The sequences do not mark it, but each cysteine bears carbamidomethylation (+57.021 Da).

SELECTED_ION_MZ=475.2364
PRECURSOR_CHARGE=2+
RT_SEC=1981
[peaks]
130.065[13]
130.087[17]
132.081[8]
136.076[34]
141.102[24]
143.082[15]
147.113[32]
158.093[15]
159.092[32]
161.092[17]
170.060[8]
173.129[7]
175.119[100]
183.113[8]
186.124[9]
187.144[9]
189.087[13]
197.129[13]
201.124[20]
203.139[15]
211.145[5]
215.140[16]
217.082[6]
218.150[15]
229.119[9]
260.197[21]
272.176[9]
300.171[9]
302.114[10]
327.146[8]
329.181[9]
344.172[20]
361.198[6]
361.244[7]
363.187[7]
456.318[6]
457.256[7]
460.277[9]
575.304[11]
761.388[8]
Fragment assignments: 147.113 y1 +K, 218.150 y2 +A, 460.277 y4 +LE, 575.304 y5 +D, 761.388 y6 +W, 189.087 b2 +ST, 130.087 y1-NH3, 201.124 y2-NH3, 329.181 y3-H2O, 161.092 a2, 159.092 imm W
Leading candidate: STWDLEAK (0.99)
Modified residues: none
Precursor mass error: +3.1 ppm
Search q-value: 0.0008
Neutral mass: 948.458 Da
Order not fixed by the main ion series: S1-T2, L5-E6

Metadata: The specimen is from Equus caballus. Recorded for this sample: material: synovial fluid; health: healthy; collection: post mortem, abattoir; extract: ProteoMiner low-abundance protein enrichment, on-bead tryptic digest. The peptides result from digestion with trypsin. The experiment used Q Exactive as its mass spectrometer.